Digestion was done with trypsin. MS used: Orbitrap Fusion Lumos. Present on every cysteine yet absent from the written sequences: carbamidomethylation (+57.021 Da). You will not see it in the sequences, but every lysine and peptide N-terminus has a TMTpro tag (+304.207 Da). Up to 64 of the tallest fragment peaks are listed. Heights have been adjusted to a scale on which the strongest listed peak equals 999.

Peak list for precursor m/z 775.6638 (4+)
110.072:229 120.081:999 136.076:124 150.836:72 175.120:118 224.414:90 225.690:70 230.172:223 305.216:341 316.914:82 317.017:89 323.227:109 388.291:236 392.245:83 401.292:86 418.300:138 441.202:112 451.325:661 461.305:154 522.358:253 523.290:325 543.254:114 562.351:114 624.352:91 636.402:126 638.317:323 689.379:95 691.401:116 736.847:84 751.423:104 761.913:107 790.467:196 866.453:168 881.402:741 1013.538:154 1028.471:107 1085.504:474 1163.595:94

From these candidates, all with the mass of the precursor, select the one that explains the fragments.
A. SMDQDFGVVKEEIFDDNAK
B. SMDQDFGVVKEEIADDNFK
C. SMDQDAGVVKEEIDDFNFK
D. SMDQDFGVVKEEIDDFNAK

A. b and y ions matched in the spectrum: 13 for A, 9 for B, 5 for C and 11 for D.

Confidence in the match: 0.99
What each peak is: 451.325 = y(1) | 522.358 = y(2) | 636.402 = y(3) | 751.423 = y(4) | 866.453 = y(5) | 1013.538 = y(6) | 691.401 = y(13)+++ | 392.245 = b(1) | 523.290 = b(2) | 638.317 = b(3) | 881.402 = b(5) | 1028.471 = b(6) | 1085.504 = b(7) | 562.351 = internal KE | 790.467 = internal VKEE | 120.081 = F immonium | 305.216 = whole tag